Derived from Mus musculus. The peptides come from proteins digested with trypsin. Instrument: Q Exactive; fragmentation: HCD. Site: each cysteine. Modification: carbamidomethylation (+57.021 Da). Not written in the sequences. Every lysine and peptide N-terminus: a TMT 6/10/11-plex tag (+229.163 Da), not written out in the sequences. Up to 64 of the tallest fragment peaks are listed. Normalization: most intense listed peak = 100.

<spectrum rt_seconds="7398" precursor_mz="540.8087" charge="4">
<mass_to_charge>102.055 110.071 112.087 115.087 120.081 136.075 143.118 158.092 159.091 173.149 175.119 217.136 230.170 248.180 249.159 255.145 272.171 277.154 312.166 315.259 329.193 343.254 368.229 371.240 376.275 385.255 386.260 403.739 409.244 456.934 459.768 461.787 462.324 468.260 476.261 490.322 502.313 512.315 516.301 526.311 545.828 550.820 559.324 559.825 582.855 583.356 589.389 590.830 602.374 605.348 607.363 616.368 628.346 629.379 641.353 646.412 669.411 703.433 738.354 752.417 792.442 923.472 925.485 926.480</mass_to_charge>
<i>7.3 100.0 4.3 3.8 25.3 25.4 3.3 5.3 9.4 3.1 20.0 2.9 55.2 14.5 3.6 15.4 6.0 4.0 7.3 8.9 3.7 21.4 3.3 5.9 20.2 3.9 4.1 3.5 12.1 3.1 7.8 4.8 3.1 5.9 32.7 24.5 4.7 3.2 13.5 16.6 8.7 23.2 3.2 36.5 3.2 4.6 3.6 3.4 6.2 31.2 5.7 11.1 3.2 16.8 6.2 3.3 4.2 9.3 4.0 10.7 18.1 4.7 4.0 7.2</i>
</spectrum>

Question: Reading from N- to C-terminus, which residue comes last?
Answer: Residue: arginine (R).

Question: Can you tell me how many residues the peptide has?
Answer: Its length is 14 residues.

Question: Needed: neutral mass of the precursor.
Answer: 2159.206 Da, from (m/z − 1.00728) × 4.

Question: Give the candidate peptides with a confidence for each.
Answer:
#1 DKDTLSIHYLMLPR (prob. 99%)

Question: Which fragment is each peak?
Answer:
m/z 110.071: immonium H
m/z 112.087: immonium R-NH3
m/z 136.075: immonium Y
m/z 158.092: y1-NH3
m/z 175.119: y1
m/z 230.170: intact tag
m/z 249.159: internal YL-CO
m/z 255.145: y2-NH3
m/z 272.171: y2
m/z 277.154: internal YL
m/z 368.229: y3-NH3
m/z 385.255: y3
m/z 409.244: b3 2+
m/z 456.934: b8 3+
m/z 459.768: b4 2+
m/z 516.301: y4
m/z 550.820: b6-H2O 2+
m/z 559.825: b6 2+
m/z 607.363: b7-H2O 2+
m/z 616.368: b7 2+
m/z 629.379: y5
m/z 792.442: y6

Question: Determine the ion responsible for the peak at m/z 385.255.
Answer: It is y3 at m/z 385.255: the last 3 residues (LPR), charge 1+.

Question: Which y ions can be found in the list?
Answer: y1, y2, y3, y4, y5 and y6.

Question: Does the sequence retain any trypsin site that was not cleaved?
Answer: Yes, 1: after K2.

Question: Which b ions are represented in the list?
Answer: b3, b4, b6, b7 and b8.